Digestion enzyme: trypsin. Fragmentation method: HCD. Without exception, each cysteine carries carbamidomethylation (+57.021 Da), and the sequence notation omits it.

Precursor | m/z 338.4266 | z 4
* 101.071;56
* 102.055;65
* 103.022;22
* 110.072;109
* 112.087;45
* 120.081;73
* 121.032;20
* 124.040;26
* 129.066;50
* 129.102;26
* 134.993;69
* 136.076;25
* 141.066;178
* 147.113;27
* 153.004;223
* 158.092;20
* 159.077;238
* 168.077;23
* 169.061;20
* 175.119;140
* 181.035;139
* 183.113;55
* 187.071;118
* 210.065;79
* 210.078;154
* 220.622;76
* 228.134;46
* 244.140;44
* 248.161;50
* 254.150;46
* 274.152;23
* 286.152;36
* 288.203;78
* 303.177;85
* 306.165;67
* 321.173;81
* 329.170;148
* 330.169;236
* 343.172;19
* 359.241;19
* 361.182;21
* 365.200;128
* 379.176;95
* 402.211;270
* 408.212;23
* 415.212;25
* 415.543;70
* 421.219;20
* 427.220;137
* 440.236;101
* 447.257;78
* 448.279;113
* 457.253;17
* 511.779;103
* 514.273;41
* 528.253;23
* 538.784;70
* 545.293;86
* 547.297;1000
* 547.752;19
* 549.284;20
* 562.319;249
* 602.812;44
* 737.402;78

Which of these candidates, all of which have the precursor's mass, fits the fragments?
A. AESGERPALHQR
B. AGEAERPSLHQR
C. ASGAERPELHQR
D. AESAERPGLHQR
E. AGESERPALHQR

The answer is B, AGEAERPSLHQR.

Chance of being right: 99%
Peak assignments:
| m/z | ion |
|---|---|
| 175.119 | y1 |
| 303.177 | y2 |
| 440.236 | y3 |
| 220.622 | y3²⁺ |
| 737.402 | y6 |
| 447.257 | y7²⁺ |
| 511.779 | y8²⁺ |
| 547.297 | y9²⁺ |
| 365.200 | y9³⁺ |
| 274.152 | y9⁴⁺ |
| 408.212 | y10³⁺ |
| 427.220 | y11³⁺ |
| 129.066 | b2 |
| 158.092 | y1-NH3 |
| 286.152 | y2-NH3 |
| 538.784 | y9-NH3²⁺ |
| 602.812 | y10-H2O²⁺ |
| 101.071 | a2 |
| 102.055 | immonium E |
| 110.072 | immonium H |
| 112.087 | immonium R-NH3 |